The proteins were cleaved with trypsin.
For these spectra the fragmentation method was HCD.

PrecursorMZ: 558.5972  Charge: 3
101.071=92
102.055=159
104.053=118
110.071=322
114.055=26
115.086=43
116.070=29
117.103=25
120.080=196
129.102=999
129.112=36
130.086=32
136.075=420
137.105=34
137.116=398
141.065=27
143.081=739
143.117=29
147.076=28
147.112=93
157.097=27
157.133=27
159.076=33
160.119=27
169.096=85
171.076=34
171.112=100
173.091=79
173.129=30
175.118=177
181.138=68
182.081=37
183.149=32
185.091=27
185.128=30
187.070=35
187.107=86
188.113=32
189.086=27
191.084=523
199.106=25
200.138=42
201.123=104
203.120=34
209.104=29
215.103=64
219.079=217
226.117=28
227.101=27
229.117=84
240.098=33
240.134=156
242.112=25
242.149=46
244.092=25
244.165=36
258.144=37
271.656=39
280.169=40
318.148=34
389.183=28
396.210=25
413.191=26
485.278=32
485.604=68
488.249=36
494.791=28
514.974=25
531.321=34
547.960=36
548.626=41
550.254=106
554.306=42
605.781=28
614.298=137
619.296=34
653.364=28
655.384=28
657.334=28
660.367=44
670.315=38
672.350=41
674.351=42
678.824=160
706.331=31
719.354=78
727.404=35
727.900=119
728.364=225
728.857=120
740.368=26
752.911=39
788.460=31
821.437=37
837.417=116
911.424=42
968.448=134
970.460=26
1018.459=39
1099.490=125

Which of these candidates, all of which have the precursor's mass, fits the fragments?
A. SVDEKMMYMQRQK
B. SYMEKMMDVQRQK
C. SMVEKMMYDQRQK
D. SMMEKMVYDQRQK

Best fit: C
The number of matched b and y ions is 3 for A, 2 for B, 13 for C and 6 for D.

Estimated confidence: 99%
Peak annotations: Imm-Q 101.071 | Imm-E 102.055 | Imm-M 104.053 | y(1)-H2O 129.102 | Imm-R 129.112 | y(1)-NH3 130.086 | Imm-Y 136.075 | y(1) 147.112 | a(2) 191.084 | b(2) 219.079 | y(2)-NH3 258.144 | y(4)-NH3 2+ 271.656 | y(4) 2+ 280.169 | b(3) 318.148 | internal EKM 389.183 | internal MVEK 488.249 | y(8) 2+ 550.254 | y(9)-NH3 2+ 605.781 | y(9) 2+ 614.298 | y(5)-NH3 657.334 | y(10)-NH3 2+ 670.315 | y(5) 674.351 | y(10) 2+ 678.824 | b(6) 706.331 | y(11)-H2O 2+ 719.354 | y(11) 2+ 728.364 | y(6) 837.417 | y(7) 968.448 | y(8) 1099.490